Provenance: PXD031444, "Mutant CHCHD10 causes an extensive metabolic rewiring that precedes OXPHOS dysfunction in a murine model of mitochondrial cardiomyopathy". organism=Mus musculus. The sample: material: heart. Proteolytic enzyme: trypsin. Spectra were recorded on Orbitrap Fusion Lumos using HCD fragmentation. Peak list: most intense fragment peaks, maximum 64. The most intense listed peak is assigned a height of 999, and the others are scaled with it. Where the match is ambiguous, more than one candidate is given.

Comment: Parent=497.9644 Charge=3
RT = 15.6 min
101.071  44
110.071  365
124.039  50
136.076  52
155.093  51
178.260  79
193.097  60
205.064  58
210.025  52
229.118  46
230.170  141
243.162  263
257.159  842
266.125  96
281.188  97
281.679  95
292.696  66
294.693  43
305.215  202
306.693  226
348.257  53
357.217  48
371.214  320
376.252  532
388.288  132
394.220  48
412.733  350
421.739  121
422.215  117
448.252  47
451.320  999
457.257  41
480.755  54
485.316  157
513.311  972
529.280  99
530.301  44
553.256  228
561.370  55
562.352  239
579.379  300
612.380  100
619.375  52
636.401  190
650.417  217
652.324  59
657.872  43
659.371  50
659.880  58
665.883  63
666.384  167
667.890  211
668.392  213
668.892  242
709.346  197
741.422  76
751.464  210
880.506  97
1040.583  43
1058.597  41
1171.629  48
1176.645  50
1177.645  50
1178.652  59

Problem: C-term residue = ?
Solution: K, that is, lysine.

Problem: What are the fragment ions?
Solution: 101.071 is immonium Q, 110.071 is immonium H, 229.118 is internal VE, 257.159 is b2^2, 281.679 is y2-17^2, 305.215 is tag ion, 306.693 is b3^2, 348.257 is a1, 371.214 is b4^2, 376.252 is b1, 412.733 is b5-18^2, 421.739 is b5^2, 448.252 is b6-18^2, 451.320 is y1, 457.257 is b6^2, 485.316 is a2, 513.311 is b2, 561.370 is y2-18, 562.352 is y2-17, 579.379 is y2, 612.380 is b3, 650.417 is y3, 741.422 is b4, 751.464 is y4, 880.506 is y5

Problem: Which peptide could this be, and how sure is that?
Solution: [TMTpro]-AHVETAQK[TMTpro]
Reliability: confident, 99%